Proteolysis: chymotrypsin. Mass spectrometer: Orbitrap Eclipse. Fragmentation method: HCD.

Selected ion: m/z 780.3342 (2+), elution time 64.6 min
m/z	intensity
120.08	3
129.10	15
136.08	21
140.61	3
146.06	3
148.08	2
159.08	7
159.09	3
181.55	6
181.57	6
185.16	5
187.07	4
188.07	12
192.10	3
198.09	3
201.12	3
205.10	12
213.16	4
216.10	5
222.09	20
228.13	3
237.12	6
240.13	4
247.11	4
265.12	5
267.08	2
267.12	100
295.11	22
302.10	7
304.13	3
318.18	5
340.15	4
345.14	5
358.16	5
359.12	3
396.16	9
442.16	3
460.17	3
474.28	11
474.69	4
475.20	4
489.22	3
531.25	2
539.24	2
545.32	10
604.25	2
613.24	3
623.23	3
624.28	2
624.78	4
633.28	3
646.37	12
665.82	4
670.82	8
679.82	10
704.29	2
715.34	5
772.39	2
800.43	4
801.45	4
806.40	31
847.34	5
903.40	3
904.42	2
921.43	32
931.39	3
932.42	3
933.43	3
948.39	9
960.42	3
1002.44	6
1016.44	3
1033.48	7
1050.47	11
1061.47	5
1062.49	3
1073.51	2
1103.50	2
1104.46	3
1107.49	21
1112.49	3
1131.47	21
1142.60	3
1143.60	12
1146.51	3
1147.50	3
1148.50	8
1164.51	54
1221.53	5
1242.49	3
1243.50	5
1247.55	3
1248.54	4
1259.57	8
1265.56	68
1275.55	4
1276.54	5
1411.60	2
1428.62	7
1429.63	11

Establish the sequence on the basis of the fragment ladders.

The precursor's neutral mass is 1558.654 Da, given m/z 780.3342 and charge 2+.

y series, C-terminal residue first, counted from water plus a proton (19.018):
y1 205.10: +186.08 = W
y2 318.18: +113.08 = L/I
y3 474.28: +156.10 = R
y4 545.32: +71.04 = A
y5 646.37: +101.05 = T
y6 806.40: +160.03 = C(+57.02)
y7 921.43: +115.03 = D
y8 1050.47: +129.04 = E
y9 1107.49: +57.02 = G
y10 1164.51: +57.02 = G
y11 1265.56: +101.05 = T
y12 1428.62: +163.06 = Y
Gap between the last y ion and the whole peptide (MH+): 131.04 = M

Start at 1.007 (a proton) and follow the b series from the N-terminus:
b2 295.11: +294.10 = maybe F + M(+15.99), or M + Y; order not shown
b3 396.16: +101.05 = T
b 1242.49: +846.33 = a stretch that the mass alone does not identify
Remainder from the last b ion to MH+ minus water: 299.16 = maybe L/I + W; order not shown

For the matched peptide, MYTGGEDC[+57.0215]TARIW, the calculated mass is 1558.654 Da. The steps do not tell L from I, so the letters chosen there are not shown by the ladders.

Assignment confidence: 99%
What each peak is:
205.10 y1
318.18 y2
474.28 y3
545.32 y4
646.37 y5
806.40 y6
921.43 y7
1050.47 y8
1107.49 y9
1164.51 y10
1265.56 y11
633.28 y11^2
1428.62 y12
295.11 b2
396.16 b3
1242.49 b11
1247.55 y11-H2O
1248.54 y11-NH3
624.28 y11-H2O^2
1411.60 y12-NH3
267.12 a2
159.08 internal TG
187.07 internal GE
198.09 internal TGG-H2O
216.10 internal TGG
237.12 internal YT-CO
247.11 internal YT-H2O
265.12 internal YT
302.10 internal GED
345.14 internal TGGE
359.12 internal GGED
489.22 internal C[+57.0215]TAR
136.08 imm(Y)
159.09 imm(W)
1429.63 y12+i